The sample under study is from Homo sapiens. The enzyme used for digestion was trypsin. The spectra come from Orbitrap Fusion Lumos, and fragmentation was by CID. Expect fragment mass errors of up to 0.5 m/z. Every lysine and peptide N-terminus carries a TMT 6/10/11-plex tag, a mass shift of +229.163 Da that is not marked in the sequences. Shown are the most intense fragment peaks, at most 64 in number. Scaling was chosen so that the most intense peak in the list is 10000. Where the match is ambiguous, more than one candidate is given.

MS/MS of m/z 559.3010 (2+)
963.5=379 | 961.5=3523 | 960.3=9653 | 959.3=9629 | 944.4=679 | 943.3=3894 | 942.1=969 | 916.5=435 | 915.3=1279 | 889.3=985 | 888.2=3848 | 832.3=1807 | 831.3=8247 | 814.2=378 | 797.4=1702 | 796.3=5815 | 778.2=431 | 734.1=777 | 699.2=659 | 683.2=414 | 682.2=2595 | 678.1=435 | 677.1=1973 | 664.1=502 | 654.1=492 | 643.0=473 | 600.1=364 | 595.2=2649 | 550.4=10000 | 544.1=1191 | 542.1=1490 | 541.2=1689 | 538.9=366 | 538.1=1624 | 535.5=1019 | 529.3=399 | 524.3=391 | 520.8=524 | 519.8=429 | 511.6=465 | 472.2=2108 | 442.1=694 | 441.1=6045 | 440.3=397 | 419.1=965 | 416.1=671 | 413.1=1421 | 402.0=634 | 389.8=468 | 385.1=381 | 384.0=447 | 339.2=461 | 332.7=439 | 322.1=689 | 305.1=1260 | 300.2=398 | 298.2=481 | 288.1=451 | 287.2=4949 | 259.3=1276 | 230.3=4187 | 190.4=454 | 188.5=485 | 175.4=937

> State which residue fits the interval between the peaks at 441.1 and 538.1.
A difference of 97.0 is observed; it matches proline (P), residue mass 97.1.

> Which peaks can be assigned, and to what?
322.1 [y2 +FR], 677.1 [y6], 339.2 [y6^2], 734.1 [y7 +G], 831.3 [y8 +P], 416.1 [y8^2], 287.2 [b1 +G], 384.0 [b2 +P], 441.1 [b3 +G], 538.1 [b4 +P], 595.2 [b5 +G], 682.2 [b6 +S], 796.3 [b7 +N], 943.3 [b8 +F], 419.1 [y3-NH3], 814.2 [y8-NH3], 664.1 [b6-H2O], 778.2 [b7-H2O], 413.1 [a3], 915.3 [a8], 550.4 [precursor-H2O^2], 442.1 [b3 M+1], 678.1 [y6 M+1], 683.2 [b6 M+1], 797.4 [b7 M+1], 832.3 [y8 M+1], 944.4 [b8 M+1]

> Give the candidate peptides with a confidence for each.
GPGPGSNFR [0.99]

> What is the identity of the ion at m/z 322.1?
m/z 322.1 is due to y2, that is, the last 2 residues (FR), charge 1+.